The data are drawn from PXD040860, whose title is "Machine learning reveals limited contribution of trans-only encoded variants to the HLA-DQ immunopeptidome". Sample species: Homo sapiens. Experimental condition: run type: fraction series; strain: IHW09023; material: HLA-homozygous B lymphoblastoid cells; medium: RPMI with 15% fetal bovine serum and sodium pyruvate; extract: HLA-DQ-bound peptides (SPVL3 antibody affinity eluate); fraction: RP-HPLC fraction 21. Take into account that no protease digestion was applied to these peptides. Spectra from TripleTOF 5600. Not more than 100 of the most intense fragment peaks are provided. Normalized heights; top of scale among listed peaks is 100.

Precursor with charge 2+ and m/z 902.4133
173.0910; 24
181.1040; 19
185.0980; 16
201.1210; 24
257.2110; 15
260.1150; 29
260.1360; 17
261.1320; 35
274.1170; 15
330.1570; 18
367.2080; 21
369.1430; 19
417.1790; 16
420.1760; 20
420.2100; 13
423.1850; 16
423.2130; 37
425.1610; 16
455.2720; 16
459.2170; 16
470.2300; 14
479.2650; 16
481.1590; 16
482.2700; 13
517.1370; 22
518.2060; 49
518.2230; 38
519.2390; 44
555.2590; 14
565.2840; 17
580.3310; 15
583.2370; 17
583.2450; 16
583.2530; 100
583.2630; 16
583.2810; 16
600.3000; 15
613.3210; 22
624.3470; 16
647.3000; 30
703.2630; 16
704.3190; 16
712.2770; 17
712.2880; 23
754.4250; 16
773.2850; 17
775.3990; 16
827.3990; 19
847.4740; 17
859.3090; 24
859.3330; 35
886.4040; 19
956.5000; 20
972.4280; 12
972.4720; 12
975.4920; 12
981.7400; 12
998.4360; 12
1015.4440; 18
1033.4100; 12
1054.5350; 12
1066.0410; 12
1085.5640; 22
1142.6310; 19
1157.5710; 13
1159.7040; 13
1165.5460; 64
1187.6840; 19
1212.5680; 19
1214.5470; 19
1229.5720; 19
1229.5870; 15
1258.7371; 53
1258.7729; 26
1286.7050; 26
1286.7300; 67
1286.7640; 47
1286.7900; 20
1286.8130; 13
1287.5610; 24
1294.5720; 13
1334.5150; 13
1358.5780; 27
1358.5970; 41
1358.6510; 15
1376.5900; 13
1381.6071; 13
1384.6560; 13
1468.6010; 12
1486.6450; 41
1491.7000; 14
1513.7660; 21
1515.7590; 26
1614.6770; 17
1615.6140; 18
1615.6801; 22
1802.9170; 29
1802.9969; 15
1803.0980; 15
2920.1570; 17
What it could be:
  [Gln->pyro-Glu]-QPPNYEM[Oxidation]LKEEQEVA (highly likely)
PTMs: cyclisation to pyroglutamate on the N-terminus and oxidation on M7
Chemical formula: C78H118N18O29S
Calculated mass: 1802.8033 Da
Error: +4.9 ppm
Share of listed intensity explained: 16%
From protein: Interferon-induced transmembrane protein 2 (IFITM2, Q01629)
Position in protein: 15-29
Precursor neutral mass: 1802.812 Da
Order taken from the database: Q1-N4, V14-A15
Peak annotations:
mz,ion
555.26,a5
583.25,b5
704.32,y6
712.29,b6
859.33,b7
972.43,b8
1157.57,y10-CH4SO
1229.57,b10
1358.60,b11
1384.66,y11
1486.65,b12
1615.68,b13